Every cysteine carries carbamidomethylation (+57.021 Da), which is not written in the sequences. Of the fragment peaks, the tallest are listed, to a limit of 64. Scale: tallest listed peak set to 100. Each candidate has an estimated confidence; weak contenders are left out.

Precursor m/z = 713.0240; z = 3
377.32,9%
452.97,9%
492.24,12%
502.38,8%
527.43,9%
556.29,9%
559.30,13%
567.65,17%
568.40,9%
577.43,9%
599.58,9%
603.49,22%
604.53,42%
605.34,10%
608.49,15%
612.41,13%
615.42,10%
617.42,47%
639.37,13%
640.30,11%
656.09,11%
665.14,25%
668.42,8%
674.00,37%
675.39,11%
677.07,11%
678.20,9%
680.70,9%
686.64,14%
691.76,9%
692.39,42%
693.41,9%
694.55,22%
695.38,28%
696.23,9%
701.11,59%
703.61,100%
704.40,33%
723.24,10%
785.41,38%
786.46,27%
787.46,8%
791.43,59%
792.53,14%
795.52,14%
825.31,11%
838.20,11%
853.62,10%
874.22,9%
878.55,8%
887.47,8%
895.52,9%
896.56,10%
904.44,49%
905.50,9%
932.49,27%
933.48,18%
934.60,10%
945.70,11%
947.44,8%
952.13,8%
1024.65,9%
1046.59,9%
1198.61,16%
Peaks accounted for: 577.43 -> y5+, 692.39 -> y6+ +D, 791.43 -> y7+ +V, 904.44 -> y8+ +L, 701.11 -> y13++, 604.53 -> y17+++, 617.42 -> b11++, 674.00 -> b12++ +L, 945.70 -> b17++, 887.47 -> y8-NH3+, 693.41 -> y6+ isotope, 792.53 -> y7+ isotope, 905.50 -> y8+ isotope
Proposed peptide: YYHGESIAVNVLVDNNTTK
Match confidence: 0.99
PTMs: none | Theoretical neutral mass: 2136.0487 Da | Share of listed intensity explained: 34% | Observed mass: 2136.050 Da | Order not fixed by the main ion series: H3-S6, I7-V11, N15-T17, T18-K19

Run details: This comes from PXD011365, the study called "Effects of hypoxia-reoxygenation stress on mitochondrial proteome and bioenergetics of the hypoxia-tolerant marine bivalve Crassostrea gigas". The sample is from Magallana gigas. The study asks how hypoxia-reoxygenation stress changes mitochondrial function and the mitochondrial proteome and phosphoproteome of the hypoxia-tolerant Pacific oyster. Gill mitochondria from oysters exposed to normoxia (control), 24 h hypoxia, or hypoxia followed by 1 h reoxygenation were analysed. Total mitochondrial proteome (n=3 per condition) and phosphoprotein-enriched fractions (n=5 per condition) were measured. Experimental condition: material: gill mitochondria; extract: phosphoprotein-enriched mitochondrial proteins. The protease here was trypsin. Which fragmentation method? CID. Fragment tolerance: 0.5 m/z.